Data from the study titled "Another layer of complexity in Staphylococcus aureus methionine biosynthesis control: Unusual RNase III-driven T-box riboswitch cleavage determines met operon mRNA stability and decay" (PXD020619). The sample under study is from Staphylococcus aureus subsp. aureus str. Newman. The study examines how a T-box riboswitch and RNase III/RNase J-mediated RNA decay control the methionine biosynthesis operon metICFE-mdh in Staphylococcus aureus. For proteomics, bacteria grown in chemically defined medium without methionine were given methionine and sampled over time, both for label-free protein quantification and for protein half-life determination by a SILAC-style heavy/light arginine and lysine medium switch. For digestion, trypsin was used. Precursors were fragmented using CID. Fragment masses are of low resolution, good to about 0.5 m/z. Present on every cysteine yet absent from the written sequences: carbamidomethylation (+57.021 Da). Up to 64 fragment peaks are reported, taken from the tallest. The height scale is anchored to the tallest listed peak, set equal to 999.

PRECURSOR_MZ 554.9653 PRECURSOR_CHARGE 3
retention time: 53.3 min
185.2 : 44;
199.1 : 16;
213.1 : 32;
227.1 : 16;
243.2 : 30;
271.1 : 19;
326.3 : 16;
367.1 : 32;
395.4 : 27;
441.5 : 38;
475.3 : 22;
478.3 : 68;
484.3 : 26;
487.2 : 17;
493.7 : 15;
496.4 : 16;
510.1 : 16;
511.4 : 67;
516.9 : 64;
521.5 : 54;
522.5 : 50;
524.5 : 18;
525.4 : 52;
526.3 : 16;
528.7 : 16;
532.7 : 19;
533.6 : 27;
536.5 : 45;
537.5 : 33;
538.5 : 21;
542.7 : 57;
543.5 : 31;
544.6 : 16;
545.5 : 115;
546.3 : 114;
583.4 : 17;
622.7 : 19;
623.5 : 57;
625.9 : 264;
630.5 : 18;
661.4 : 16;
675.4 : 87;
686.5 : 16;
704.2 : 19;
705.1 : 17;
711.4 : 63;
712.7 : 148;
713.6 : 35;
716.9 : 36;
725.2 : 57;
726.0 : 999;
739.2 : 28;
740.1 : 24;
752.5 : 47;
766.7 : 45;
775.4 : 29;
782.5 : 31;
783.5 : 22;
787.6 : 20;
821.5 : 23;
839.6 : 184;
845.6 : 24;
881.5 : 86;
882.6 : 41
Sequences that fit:
1. LVTVFAGQDKEATQR, 0.99
Theoretical neutral mass: 1661.8737 Da
Matched intensity: 41%
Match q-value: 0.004
Protein: Bacilliredoxin SAV1514 (SAV1514, Q99TX9)
Observed mass: 1661.874 Da
Assigned peaks: 475.3 y4, 516.9 y9 2+, 625.9 y11 2+, 675.4 y12 2+, 726.0 y13 2+, 775.4 y14 2+, 213.1 b2, 185.2 a2